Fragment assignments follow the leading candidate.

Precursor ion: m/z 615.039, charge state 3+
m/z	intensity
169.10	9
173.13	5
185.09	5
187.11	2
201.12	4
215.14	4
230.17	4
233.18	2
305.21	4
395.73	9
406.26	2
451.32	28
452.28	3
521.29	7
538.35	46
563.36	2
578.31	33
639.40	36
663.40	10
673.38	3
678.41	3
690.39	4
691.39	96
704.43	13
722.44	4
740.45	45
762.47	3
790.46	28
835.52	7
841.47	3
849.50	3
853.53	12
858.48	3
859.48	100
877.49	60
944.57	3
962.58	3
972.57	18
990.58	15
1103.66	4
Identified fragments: internal VS-18 = 169.10, internal SL-28 = 173.13, internal VS = 187.11, internal SL = 201.12, internal LT = 215.14, tag ion = 305.21, b1 = 406.26, y1 = 451.32, b2 = 521.29, y2 = 538.35, b3 = 578.31, y3 = 639.40, a4 = 663.40, b4-18 = 673.38, b4 = 691.39, y4-18 = 722.44, y4 = 740.45, a5 = 762.47, b5 = 790.46, y5-18 = 835.52, a6 = 849.50, y5 = 853.53, b6-18 = 859.48, b6 = 877.49, a7 = 962.58, b7-18 = 972.57, b7 = 990.58, b8 = 1103.66
Leading candidate: (+304.21)-TDGLVSLLTTSK(+304.21), probability 99%
Modified residues: a TMTpro tag on the N-terminus and a TMTpro tag on K12; Theoretical neutral mass: 1842.0959 Da; Share of listed intensity explained: 91%; Backbone bonds with an ion: 11 of 11; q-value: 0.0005

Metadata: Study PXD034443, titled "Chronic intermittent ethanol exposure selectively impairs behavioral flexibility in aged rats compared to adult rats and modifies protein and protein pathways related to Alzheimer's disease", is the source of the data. Sampled organism(s): Rattus norvegicus. Sample conditions: material: hippocampus; time: aged (70 weeks old at start); tmt mix: ethanol gavage and water gavage rats; fraction: 5. The proteins underwent trypsin digestion. Instrument | Q Exactive HF.